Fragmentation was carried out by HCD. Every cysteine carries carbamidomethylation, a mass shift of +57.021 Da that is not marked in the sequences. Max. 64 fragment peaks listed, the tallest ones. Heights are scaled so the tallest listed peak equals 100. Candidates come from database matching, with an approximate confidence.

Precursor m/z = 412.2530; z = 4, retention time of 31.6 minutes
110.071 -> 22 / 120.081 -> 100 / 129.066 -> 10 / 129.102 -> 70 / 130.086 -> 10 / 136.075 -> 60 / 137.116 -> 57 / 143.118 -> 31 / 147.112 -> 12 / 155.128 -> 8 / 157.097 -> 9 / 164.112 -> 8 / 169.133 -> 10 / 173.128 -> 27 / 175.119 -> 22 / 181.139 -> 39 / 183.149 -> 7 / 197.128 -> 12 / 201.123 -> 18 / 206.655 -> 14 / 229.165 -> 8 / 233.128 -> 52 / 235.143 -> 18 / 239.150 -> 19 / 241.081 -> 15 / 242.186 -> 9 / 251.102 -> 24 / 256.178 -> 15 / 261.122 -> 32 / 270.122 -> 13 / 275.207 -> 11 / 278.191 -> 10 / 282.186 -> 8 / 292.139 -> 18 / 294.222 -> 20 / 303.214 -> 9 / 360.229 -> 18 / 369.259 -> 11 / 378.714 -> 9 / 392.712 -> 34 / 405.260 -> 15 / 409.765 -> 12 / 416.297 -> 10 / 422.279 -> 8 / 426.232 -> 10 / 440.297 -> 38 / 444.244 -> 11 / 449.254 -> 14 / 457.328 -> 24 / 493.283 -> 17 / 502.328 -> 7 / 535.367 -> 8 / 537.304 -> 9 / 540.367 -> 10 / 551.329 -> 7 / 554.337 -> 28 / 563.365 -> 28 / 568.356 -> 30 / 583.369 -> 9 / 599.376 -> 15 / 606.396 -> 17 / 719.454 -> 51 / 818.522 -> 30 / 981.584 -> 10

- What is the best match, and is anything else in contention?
  VRLAQPYVGVFLKR
Est. probability: 0.99

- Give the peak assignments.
  * 175.119 = y1
* 303.214 = y2
* 416.297 = y3
* 563.365 = y4
* 282.186 = y4++
* 719.454 = y6
* 360.229 = y6++
* 818.522 = y7
* 409.765 = y7++
* 981.584 = y8
* 256.178 = b2
* 369.259 = b3
* 440.297 = b4
* 568.356 = b5
* 239.150 = b2-NH3
* 120.081 = b2-NH3++
* 551.329 = b5-NH3
* 136.075 = Imm-Y

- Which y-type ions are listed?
  y1, y2, y3, y4, y6, y7 and y8.

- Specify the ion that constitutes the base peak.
  The identity of the m/z 120.081 peak is b2-NH3++: the first 2 residues (VR), charge 2+ after loss of ammonia.

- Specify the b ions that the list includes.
  b2, b3, b4 and b5.